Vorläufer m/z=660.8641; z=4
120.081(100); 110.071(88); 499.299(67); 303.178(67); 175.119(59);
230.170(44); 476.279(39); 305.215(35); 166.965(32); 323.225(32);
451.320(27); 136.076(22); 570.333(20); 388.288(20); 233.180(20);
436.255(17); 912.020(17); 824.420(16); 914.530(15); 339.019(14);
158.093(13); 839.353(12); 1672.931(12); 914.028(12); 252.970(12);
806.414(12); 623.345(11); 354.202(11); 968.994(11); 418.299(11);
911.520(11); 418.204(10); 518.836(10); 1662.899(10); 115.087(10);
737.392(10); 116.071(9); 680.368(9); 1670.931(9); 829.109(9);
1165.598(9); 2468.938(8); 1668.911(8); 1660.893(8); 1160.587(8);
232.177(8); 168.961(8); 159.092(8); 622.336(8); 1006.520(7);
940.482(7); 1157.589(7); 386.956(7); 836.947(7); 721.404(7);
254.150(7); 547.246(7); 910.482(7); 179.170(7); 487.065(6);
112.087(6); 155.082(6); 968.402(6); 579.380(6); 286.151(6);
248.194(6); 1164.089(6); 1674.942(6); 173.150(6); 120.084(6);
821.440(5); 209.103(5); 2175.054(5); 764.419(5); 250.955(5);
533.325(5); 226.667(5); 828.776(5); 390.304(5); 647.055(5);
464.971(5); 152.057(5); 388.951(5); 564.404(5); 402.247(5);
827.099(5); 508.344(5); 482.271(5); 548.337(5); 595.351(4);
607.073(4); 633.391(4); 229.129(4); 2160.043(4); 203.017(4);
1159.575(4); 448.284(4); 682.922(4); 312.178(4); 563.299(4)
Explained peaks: 175.119 -> y1 +R, 303.178 -> y3 +GA, 418.204 -> y4 +D, 547.246 -> y5 +E, 839.353 -> y7 +YE, 968.402 -> y8 +E, 436.255 -> b1 +[TMTpro]-M, 622.336 -> b2 +W, 721.404 -> b3 +V, 158.093 -> y1-NH3, 229.129 -> y2-NH3, 286.151 -> y3-NH3, 112.087 -> imm R-NH3, 136.076 -> imm Y, 159.092 -> imm W, 305.215 -> tag ion
Best match: [TMTpro]-MWVSK[TMTpro]K[TMTpro]EYEEDGAR
Estimated confidence: confident, 99%
Other possibilities: n/a
Share of listed intensity explained: 22%; Bond coverage: 9 of 13; Source protein: Alpha-centractin (ACTR1A, P61163); Protein's organism: Homo sapiens; Neutral mass: 2639.427 Da; Order taken from the database: S4-K6, Y8-E9, G12-A13

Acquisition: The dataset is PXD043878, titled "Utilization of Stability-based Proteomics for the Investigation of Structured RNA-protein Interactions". Sample: Homo sapiens. The digestion used trypsin. These are HCD spectra acquired on Orbitrap Exploris 480.